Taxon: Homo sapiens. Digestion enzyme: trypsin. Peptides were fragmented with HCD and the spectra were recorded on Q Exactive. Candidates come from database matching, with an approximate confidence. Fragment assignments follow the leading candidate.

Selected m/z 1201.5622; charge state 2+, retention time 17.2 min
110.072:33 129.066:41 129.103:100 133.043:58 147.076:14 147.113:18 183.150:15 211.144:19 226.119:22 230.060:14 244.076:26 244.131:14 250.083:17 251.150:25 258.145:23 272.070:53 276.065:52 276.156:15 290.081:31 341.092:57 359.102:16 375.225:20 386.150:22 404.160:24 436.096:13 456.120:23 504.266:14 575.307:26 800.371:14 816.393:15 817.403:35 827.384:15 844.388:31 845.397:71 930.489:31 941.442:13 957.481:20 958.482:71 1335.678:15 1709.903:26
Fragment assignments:
  129.103 y1-H2O
  133.043 immonium C(cam)
  272.070 b2-H2O
  110.072 immonium H
  290.081 b2
  1709.903 y14
  575.307 y5
  404.160 internal C[Carbamidomethyl]DK
  258.145 y2-H2O
  375.225 y3
  147.113 y1
  276.156 y2
  504.266 y4
  436.096 internal C[Carbamidomethyl]C[Carbamidomethyl]D
Sequence: EC[Carbamidomethyl]C[Carbamidomethyl]DKPLLEK[Carbamidomethyl]SHC[Carbamidomethyl]IAEVEK (outside chance, 25%); EC[Carbamidomethyl]C[Carbamidomethyl]DKPLLEKSH[Carbamidomethyl]C[Carbamidomethyl]IAEVEK (outside chance, 15%)
Observed mass: 2401.110 Da